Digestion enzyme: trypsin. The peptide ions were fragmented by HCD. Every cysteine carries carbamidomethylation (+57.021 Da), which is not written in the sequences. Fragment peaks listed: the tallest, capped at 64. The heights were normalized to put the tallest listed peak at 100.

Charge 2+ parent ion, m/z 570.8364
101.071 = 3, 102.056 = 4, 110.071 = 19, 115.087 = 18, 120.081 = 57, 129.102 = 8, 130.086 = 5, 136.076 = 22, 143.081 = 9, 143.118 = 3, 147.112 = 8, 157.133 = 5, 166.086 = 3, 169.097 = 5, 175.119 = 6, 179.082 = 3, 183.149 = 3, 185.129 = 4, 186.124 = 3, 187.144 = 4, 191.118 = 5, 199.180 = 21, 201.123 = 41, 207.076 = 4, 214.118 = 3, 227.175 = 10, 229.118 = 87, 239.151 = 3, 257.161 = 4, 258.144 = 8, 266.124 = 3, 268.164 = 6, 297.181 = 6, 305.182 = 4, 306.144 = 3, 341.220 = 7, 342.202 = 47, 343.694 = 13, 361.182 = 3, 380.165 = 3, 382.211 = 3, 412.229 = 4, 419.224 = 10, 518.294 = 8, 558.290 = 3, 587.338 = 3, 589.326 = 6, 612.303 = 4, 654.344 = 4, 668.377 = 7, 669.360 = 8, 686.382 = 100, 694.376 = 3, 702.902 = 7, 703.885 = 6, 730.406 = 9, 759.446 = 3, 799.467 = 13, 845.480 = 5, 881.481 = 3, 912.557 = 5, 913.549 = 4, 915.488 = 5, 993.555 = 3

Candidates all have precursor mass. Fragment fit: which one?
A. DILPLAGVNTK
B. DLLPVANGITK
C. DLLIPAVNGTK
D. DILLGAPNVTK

C. Per candidate, the matched b and y ions number 7 for A, 5 for B, 11 for C and 7 for D.

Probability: 99%
Fragment ions:
686.38  y7+
229.12  b2+
342.20  b3+
201.12  a2+
199.18  internal LL-CO
343.69  y7++
799.47  y8+
227.18  internal LL
419.22  y4+
129.10  y1-H2O+
669.36  y7-NH3+
147.11  y1+
518.29  y5+
668.38  y7-H2O+
589.33  y6+
268.16  internal PAV
912.56  y9+
169.10  internal PA
130.09  y1-NH3+
305.18  y3+
214.12  internal VN
382.21  internal PAVN
186.12  internal VN-CO